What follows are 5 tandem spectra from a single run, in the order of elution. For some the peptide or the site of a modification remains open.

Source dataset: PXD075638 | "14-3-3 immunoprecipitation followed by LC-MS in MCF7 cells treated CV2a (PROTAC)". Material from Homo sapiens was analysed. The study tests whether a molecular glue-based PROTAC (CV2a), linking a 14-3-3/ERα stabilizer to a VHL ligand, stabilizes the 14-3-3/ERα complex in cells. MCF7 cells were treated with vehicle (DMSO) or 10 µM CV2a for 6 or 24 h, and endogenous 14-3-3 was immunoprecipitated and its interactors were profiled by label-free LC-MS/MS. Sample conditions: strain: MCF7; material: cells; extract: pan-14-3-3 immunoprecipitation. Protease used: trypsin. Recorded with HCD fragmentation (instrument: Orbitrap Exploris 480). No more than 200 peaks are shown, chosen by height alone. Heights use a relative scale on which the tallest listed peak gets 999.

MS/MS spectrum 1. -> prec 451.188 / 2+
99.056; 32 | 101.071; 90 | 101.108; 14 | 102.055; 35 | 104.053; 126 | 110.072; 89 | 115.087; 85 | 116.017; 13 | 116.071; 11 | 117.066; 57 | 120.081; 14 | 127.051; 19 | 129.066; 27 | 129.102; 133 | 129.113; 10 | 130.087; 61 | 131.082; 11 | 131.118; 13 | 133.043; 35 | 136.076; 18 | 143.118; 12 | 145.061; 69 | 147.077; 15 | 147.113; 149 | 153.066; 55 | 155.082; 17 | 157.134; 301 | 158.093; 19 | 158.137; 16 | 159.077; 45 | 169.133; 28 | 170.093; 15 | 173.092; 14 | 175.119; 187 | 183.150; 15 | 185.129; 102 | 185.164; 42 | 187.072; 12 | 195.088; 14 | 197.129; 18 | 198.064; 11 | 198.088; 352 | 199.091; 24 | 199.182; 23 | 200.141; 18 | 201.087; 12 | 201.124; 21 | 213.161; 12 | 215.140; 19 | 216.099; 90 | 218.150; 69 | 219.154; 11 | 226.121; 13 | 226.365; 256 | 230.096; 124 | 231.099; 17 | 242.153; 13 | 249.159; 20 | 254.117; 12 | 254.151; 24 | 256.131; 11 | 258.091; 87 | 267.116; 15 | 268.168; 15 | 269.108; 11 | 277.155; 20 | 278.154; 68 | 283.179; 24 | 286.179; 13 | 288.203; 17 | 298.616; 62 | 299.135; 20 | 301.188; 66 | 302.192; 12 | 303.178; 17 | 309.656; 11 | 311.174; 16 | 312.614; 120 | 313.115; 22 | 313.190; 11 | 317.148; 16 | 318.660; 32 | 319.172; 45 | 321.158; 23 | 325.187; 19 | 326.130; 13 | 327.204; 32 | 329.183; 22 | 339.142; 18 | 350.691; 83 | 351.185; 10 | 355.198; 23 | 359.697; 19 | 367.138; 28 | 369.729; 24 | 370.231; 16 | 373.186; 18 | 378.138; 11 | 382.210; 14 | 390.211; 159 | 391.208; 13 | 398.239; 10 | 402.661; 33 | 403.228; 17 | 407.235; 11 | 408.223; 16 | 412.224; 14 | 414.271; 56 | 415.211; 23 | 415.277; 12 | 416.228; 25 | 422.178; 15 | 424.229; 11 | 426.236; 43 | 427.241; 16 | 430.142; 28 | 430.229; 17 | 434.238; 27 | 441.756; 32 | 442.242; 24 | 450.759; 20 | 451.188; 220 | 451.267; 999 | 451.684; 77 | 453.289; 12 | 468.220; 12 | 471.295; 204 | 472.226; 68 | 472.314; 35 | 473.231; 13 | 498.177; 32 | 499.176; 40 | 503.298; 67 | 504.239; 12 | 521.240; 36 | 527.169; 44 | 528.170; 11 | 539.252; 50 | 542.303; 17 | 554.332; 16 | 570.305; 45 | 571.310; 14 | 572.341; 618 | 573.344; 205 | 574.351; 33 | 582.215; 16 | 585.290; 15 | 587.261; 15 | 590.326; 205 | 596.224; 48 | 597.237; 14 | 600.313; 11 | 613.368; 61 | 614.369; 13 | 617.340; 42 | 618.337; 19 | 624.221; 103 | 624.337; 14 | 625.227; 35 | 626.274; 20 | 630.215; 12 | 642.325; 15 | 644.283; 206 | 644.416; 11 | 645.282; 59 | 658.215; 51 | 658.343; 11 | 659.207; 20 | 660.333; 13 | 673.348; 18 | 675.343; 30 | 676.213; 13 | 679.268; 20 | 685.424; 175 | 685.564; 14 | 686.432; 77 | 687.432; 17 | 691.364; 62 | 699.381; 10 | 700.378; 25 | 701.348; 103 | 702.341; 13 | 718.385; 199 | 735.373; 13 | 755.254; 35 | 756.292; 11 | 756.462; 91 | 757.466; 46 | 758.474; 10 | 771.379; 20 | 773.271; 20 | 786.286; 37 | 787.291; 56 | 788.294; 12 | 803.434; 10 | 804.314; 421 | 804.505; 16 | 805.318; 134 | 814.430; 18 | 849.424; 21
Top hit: PC[Carbamidomethyl]GDGHMK
Match probability: 0.99
Other candidates: none found
Modifications: carbamidomethylation on C2 | Share of listed intensity explained: 24% | Neutral mass: 900.361 Da | Cleavage: one end was not made by the enzyme
Peak assignments:
mz,ion
147.113,y1 +K
278.154,y2 +M
415.211,y3 +H
587.261,y5 +DG
644.283,y6 +G
804.314,y7 +C[Carbamidomethyl]
402.661,y7++
258.091,b2 +PC[Carbamidomethyl]
430.142,b4 +GD
624.221,b6 +GH
312.614,b6++
755.254,b7 +M
378.138,b7++
129.102,y1-H2O
130.087,y1-NH3
626.274,y6-H2O
787.291,y7-NH3
230.096,a2
596.224,a6
451.188,precursor++
326.130,internal-GHM
367.138,internal-GDGH
101.108,immonium K
104.053,immonium M
110.072,immonium H
133.043,immonium C(cam)
231.099,a2 isotope
313.115,b6++ isotope
625.227,b6 isotope
645.282,y6 isotope
788.294,y7-NH3 isotope
805.318,y7 isotope

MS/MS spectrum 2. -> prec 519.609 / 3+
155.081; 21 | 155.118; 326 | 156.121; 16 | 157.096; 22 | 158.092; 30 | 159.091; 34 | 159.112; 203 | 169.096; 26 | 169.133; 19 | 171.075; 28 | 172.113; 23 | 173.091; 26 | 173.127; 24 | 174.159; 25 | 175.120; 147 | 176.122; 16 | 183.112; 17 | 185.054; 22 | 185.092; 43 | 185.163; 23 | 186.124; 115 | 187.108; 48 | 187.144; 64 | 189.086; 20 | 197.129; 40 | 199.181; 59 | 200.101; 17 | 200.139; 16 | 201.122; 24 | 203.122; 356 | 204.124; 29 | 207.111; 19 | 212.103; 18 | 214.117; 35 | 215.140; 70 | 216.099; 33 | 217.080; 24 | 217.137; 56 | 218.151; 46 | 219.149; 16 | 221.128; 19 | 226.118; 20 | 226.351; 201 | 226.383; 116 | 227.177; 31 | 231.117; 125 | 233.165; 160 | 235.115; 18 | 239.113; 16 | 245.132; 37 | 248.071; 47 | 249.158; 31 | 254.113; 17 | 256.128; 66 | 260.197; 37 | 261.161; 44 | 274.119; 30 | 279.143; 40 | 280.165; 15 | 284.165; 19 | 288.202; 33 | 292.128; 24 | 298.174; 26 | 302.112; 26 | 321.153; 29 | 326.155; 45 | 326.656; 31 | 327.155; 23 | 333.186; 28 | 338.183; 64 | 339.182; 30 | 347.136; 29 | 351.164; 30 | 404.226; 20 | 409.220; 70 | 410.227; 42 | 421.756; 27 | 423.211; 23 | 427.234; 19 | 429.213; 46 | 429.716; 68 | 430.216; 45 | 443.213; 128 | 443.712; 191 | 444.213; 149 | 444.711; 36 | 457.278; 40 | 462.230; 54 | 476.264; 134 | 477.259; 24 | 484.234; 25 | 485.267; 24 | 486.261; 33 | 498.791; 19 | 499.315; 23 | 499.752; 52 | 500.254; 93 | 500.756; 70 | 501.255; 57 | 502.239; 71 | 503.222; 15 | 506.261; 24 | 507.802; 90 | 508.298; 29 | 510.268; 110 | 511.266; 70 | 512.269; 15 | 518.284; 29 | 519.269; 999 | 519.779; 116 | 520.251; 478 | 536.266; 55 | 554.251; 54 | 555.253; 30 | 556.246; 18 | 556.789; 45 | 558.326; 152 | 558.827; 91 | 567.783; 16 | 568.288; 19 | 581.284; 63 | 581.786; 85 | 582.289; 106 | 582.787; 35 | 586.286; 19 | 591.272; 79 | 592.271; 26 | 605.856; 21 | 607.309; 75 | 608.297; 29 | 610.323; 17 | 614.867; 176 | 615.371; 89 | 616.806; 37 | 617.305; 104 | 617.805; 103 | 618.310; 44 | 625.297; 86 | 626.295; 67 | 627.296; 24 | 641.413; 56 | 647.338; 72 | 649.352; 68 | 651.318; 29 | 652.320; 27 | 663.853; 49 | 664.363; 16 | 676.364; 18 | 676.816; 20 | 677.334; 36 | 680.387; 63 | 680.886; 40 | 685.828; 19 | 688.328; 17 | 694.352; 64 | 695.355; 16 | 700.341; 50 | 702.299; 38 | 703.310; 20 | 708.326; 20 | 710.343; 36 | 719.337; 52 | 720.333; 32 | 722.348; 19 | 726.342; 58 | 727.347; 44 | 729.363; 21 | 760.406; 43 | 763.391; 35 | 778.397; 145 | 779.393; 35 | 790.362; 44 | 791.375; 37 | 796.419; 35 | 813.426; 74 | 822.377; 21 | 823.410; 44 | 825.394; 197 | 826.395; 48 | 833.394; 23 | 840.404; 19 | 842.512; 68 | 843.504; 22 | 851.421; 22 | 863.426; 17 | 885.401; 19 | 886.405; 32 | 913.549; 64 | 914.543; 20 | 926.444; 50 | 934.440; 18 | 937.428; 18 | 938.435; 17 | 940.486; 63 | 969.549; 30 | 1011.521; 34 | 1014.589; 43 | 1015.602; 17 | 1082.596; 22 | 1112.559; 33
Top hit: VMLTTAGGTKGT[Phospho]VIK
Match probability: 0.55
Other candidates: VMLTTAGGT[Phospho]KGTVIK - 0.40
The site of the modification is ambiguous.
Neutral mass: 1555.805 Da
Peak assignments, taking the likeliest candidate:
mz,ion
260.197,y2 +IK
940.486,y9
1011.521,y10 +A
506.261,y10++
1112.559,y11 +T
556.789,y11++
607.309,y12++ +T
663.853,y13++ +L
231.117,b2 +VM
842.512,y9-H3PO4
421.756,y9-H3PO4++
462.230,y9-NH3++
913.549,y10-H3PO4
457.278,y10-H3PO4++
1014.589,y11-H3PO4
507.802,y11-H3PO4++
558.326,y12-H3PO4++
614.867,y13-H3PO4++
680.387,y14-H3PO4++
427.234,b4-H2O
591.272,b12-NH3++
203.122,a2
216.099,internal-GGT
204.124,a2 isotope
558.827,y12-H3PO4++ isotope
615.371,y13-H3PO4++ isotope
680.886,y14-H3PO4++ isotope

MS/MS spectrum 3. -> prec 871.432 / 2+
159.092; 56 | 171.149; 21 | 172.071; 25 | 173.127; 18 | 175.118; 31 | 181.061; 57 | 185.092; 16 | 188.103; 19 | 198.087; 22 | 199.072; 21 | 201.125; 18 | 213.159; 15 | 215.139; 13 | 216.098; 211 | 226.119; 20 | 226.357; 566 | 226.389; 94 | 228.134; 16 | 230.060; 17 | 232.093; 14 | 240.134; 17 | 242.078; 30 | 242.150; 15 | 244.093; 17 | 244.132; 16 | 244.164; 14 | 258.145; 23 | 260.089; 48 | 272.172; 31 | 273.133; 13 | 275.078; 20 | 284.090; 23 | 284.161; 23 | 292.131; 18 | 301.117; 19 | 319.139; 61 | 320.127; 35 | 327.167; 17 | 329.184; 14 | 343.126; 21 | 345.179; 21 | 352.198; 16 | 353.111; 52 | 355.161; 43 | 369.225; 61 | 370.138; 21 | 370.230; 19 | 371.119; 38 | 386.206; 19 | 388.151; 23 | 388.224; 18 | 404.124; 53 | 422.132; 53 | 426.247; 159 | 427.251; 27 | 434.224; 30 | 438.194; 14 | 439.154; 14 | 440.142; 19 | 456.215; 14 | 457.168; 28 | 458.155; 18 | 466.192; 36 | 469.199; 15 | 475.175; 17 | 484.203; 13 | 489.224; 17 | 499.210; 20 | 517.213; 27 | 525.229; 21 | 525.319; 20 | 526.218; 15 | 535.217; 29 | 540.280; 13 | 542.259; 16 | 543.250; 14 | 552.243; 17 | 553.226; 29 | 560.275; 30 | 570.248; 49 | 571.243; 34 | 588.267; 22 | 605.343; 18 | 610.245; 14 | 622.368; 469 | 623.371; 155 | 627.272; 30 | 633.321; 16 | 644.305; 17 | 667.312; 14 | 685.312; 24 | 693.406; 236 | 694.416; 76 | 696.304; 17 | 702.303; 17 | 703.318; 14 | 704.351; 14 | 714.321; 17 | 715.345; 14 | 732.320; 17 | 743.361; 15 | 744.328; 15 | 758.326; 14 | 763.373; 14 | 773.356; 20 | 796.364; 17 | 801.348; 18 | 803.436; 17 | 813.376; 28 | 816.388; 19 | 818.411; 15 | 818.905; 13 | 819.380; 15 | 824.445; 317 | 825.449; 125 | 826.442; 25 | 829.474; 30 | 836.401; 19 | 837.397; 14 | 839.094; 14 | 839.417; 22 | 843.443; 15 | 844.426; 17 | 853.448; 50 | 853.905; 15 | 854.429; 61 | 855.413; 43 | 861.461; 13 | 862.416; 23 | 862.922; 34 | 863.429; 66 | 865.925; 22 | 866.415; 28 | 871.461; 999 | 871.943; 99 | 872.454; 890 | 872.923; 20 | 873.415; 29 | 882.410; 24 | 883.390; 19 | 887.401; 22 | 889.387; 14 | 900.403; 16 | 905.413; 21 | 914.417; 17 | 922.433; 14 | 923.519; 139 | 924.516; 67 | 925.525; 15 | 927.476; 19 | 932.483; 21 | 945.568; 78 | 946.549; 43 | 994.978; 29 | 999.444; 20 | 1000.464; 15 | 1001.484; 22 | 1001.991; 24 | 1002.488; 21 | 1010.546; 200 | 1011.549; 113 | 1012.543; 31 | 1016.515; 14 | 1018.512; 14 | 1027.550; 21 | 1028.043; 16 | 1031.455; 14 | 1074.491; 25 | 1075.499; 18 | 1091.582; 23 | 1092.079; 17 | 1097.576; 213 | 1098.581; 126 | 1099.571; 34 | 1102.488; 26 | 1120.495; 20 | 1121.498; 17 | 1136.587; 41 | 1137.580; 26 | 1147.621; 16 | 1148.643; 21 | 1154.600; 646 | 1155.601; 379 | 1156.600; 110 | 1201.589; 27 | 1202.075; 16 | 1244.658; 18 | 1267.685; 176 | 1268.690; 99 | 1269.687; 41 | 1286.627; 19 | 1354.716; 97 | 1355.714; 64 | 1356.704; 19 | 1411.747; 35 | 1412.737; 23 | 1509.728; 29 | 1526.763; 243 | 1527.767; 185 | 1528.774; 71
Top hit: SQN[Deamidated]GSLGSSVMAPVGPPR
Match probability: 0.99
Other candidates: none found
Modifications: deamidation on N3 | Share of listed intensity explained: 51% | Neutral mass: 1740.849 Da
Peak assignments:
mz,ion
175.118,y1 +R
272.172,y2 +P
369.225,y3 +P
426.247,y4 +G
525.319,y5 +V
622.368,y6 +P
693.406,y7 +A
824.445,y8 +M
923.519,y9 +V
1010.546,y10 +S
1097.576,y11 +S
1154.600,y12 +G
1267.685,y13 +L
1354.716,y14 +S
1411.747,y15 +G
1526.763,y16 +N[Deamidated]
216.098,b2 +SQ
388.151,b4 +N[Deamidated]G
475.175,b5 +S
588.267,b6 +L
732.320,b8 +GS
1120.495,b12
352.198,y3-NH3
605.343,y6-NH3
1136.587,y12-H2O
1509.728,y16-NH3
198.087,b2-H2O
199.072,b2-NH3
370.138,b4-H2O
371.119,b4-NH3
457.168,b5-H2O
458.155,b5-NH3
570.248,b6-H2O
571.243,b6-NH3
627.272,b7-H2O
900.403,b10-H2O
1031.455,b11-H2O
1102.488,b12-H2O
188.103,a2
862.922,precursor-NH3++
173.127,internal-SL-CO
201.125,internal-SL
232.093,internal-GSS
240.134,internal-GSL-H2O
242.078,internal-N[Deamidated]GS-H2O
244.093,internal-QN[Deamidated]
258.145,internal-GSL
260.089,internal-N[Deamidated]GS
301.117,internal-QN[Deamidated]G
345.179,internal-SLGS
370.230,y3 isotope
427.251,y4 isotope
623.371,y6 isotope
694.416,y7 isotope
825.449,y8 isotope
863.429,precursor-NH3++ isotope
924.516,y9 isotope
925.525,y9 2nd isotope
1011.549,y10 isotope
1098.581,y11 isotope
1121.498,b12 isotope
1155.601,y12 isotope
1156.600,y12 2nd isotope
1268.690,y13 isotope
1269.687,y13 2nd isotope
1355.714,y14 isotope
1527.767,y16 isotope
1528.774,y16 2nd isotope

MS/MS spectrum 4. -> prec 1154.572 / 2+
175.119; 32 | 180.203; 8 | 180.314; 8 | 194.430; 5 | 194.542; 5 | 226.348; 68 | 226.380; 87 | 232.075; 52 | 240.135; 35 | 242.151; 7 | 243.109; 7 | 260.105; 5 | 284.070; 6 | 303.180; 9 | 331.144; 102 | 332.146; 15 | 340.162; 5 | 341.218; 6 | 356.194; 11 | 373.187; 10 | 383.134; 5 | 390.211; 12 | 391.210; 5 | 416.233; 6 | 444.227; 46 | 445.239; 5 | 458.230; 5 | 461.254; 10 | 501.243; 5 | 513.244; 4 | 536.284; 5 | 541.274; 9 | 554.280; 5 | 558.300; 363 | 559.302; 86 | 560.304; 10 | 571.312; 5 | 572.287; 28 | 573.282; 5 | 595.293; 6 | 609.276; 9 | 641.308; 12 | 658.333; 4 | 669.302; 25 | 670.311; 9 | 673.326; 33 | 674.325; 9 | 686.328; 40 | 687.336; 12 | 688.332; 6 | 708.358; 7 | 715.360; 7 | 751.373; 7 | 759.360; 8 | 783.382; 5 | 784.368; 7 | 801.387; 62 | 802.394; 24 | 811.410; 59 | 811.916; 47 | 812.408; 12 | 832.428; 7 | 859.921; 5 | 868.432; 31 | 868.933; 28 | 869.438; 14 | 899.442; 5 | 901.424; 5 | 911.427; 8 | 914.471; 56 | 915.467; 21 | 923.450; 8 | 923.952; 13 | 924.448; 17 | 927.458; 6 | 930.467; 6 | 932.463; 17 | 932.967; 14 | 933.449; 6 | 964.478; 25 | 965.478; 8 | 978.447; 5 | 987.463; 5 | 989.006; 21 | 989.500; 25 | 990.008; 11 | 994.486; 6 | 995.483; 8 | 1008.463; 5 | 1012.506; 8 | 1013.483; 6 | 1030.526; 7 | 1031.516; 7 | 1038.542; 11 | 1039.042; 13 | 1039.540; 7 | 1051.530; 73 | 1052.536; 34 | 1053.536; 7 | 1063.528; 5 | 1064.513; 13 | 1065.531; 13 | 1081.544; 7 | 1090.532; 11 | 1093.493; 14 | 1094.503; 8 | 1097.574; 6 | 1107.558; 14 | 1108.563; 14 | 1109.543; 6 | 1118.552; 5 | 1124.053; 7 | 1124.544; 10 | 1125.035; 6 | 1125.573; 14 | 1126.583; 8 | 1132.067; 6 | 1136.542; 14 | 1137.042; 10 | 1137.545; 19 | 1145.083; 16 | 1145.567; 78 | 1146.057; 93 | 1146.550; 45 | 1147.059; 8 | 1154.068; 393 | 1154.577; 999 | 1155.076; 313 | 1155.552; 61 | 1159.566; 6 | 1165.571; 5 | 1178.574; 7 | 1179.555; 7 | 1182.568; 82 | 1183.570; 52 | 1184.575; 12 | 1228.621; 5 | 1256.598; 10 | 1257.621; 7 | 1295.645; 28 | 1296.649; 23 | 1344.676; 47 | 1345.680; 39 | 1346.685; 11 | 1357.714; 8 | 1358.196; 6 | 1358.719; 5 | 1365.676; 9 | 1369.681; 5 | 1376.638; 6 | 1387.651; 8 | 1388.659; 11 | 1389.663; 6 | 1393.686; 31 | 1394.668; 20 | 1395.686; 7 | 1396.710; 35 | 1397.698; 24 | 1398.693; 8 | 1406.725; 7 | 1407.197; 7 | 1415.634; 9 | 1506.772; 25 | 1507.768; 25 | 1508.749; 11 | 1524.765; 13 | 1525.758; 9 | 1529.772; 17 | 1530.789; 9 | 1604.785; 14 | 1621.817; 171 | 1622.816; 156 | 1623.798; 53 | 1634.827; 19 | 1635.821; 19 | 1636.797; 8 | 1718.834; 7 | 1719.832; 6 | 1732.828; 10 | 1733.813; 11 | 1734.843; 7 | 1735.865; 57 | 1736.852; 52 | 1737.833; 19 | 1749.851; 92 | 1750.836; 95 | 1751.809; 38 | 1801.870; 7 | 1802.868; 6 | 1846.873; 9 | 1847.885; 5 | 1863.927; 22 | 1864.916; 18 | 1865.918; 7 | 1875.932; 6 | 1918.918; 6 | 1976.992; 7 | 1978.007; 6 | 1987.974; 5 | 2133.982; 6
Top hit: AC[Carbamidomethyl]VLQNPQTIMHIQDPASQR isolated at M+1
Match probability: 0.99
Other candidates: none found
Modifications: carbamidomethylation on C2 | Share of listed intensity explained: 76% | Neutral mass: 2307.129 Da (M+1 peak)
Peak assignments:
mz,ion
175.119,y1 +R
303.180,y2 +Q
390.211,y3 +S
461.254,y4 +A
558.300,y5 +P
673.326,y6 +D
801.387,y7 +Q
914.471,y8 +I
1051.530,y9 +H
1182.568,y10 +M
1295.645,y11 +I
1396.710,y12 +T
1524.765,y13 +Q
1621.817,y14 +P
811.410,y14++
1735.865,y15 +N
868.432,y15++
1863.927,y16 +Q
932.463,y16++
1976.992,y17 +L
989.006,y17++
1038.542,y18++ +V
1118.552,y19++ +C[Carbamidomethyl]
232.075,b2 +AC[Carbamidomethyl]
331.144,b3 +V
444.227,b4 +L
572.287,b5 +Q
686.328,b6 +N
783.382,b7 +P
911.427,b8 +Q
1012.506,b9 +T
1125.573,b10 +I
1256.598,b11 +M
1393.686,b12 +H
1506.772,b13 +I
1634.827,b14 +Q
1749.851,b15 +D
1846.873,b16 +P
923.952,b16++
373.187,y3-NH3
541.274,y5-NH3
784.368,y7-NH3
1604.785,y14-NH3
1718.834,y15-NH3
859.921,y15-NH3++
923.450,y16-H2O++
1109.543,y19-H2O++
554.280,b5-H2O
669.302,b6-NH3
994.486,b9-H2O
1107.558,b10-H2O
1108.563,b10-NH3
1376.638,b12-NH3
1732.828,b15-NH3
416.233,a4
658.333,a6
1097.574,a10
1228.621,a11
1365.676,a12
1145.083,precursor-H2O++
1145.567,precursor-NH3++
1154.068,precursor++
242.151,internal-LQ
243.109,internal-QN
260.105,internal-C[Carbamidomethyl]V
340.162,internal-QNP
341.218,internal-VLQ
356.194,internal-LQN
332.146,b3 isotope
559.302,y5 isotope
560.304,y5 2nd isotope
670.311,b6-NH3 isotope
674.325,y6 isotope
687.336,b6 isotope
802.394,y7 isotope
811.916,y14++ isotope
868.933,y15++ isotope
869.438,y15++ 2nd isotope
915.467,y8 isotope
924.448,b16++ isotope
932.967,y16++ isotope
989.500,y17++ isotope
990.008,y17++ 2nd isotope
995.483,b9-H2O isotope
1039.042,y18++ isotope
1039.540,y18++ 2nd isotope
1052.536,y9 isotope
1053.536,y9 2nd isotope
1126.583,b10 isotope
1154.577,precursor++ isotope
1155.076,precursor++ 2nd isotope
1183.570,y10 isotope
1184.575,y10 2nd isotope
1296.649,y11 isotope
1507.768,b13 isotope
1525.758,y13 isotope
1622.816,y14 isotope
1635.821,b14 isotope
1719.832,y15-NH3 isotope
1847.885,b16 isotope
1864.916,y16 isotope
1865.918,y16 2nd isotope
1978.007,y17 isotope

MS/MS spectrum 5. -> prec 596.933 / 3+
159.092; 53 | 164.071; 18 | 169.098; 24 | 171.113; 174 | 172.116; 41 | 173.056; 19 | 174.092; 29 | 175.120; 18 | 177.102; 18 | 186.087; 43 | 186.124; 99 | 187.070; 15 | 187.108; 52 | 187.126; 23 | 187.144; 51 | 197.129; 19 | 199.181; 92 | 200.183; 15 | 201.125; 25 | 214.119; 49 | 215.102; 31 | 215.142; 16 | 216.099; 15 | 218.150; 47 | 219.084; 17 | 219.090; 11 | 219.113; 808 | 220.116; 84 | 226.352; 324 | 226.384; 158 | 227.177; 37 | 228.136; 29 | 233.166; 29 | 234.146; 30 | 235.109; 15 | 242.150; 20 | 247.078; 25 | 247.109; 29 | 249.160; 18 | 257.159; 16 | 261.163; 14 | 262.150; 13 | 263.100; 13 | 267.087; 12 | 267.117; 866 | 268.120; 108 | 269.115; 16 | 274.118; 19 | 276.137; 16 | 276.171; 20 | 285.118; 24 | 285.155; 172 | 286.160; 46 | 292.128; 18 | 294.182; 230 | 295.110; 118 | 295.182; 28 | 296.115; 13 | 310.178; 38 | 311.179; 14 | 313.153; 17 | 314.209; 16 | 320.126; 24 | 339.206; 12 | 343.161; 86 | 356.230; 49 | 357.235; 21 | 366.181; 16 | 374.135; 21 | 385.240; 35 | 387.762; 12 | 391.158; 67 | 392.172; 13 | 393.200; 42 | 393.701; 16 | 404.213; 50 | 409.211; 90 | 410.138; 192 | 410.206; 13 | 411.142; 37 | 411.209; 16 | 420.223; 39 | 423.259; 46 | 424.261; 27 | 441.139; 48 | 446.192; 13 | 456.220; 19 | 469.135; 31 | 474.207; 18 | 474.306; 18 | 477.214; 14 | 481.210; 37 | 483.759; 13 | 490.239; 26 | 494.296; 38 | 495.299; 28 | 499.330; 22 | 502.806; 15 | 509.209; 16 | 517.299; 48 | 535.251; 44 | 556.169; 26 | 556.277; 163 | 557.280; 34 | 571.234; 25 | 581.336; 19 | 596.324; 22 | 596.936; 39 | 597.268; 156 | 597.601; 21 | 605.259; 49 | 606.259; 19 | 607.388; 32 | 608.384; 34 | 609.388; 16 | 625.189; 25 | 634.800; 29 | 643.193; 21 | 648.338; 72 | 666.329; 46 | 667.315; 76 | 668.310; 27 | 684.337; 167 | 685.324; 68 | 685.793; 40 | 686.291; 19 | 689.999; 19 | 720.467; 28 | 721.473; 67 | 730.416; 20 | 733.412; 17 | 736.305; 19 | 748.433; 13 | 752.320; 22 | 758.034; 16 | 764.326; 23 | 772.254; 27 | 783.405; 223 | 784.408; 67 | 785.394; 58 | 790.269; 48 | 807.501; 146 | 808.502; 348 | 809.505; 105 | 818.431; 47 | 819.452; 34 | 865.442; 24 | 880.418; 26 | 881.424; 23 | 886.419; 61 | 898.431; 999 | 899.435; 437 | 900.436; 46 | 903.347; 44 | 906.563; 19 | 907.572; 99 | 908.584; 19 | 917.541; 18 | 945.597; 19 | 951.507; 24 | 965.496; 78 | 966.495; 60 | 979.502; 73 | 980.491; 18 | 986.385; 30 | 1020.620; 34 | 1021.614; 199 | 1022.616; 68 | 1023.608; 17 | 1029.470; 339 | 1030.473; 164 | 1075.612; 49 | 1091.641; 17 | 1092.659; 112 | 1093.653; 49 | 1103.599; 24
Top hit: C[Pyro-carbamidomethyl]MGHSSFITHLDWSK
Match probability: 0.35
Other candidates: anything else - 0.65
Neutral mass: 1787.777 Da
Peak assignments:
mz,ion
234.146,y2 +SK
420.223,y3 +W
535.251,y4 +D
648.338,y5 +L
785.394,y6 +H
393.200,y6++
469.135,b4
556.169,b5 +S
643.193,b6 +S
790.269,b7 +F
903.347,b8 +I
571.234,b10++ +TH
625.189,b6-H2O
772.254,b7-H2O
986.385,b9-H2O
441.139,a4
596.936,precursor+++
159.092,immonium W
393.701,y6++ isotope